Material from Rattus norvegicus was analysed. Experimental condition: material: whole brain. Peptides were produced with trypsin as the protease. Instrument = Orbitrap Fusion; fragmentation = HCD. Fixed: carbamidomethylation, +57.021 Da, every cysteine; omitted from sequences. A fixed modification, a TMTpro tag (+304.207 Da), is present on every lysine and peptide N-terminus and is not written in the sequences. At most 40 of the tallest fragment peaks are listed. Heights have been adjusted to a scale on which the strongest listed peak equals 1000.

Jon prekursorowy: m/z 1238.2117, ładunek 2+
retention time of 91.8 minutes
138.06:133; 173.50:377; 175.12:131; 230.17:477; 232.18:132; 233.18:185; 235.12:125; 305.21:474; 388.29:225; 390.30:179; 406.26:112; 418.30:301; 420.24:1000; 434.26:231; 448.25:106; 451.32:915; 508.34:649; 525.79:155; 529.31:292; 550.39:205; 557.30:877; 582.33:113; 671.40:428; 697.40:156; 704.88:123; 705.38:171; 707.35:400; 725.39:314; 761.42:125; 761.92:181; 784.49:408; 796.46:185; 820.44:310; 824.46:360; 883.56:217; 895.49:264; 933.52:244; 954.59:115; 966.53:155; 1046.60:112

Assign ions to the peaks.
mz,ion
235.12,int(HP)
305.21,tag ion
420.24,b1
451.32,y1
508.34,y2
529.31,a2
557.30,b2
671.40,y3
697.40,a4
704.88,b11++
705.38,b11++ isotope
725.39,b4
761.42,b12++
761.92,b12++ isotope
784.49,y4
796.46,a5
824.46,b5
883.56,y5
895.49,b6
954.59,y6
966.53,b7

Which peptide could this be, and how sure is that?
DHPAVAATLNNLAVLYGK (very high)

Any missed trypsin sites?
No, none.

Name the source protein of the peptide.
Kinesin light chain 1 (Klc1, P37285), residues 292 to 309; it is shared, with other genes numbering 3.

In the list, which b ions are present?
b1, b2, b4, b5, b6, b7, b11 and b12.

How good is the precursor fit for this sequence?
theoretical_mz=1238.2144; error=-2.2 ppm.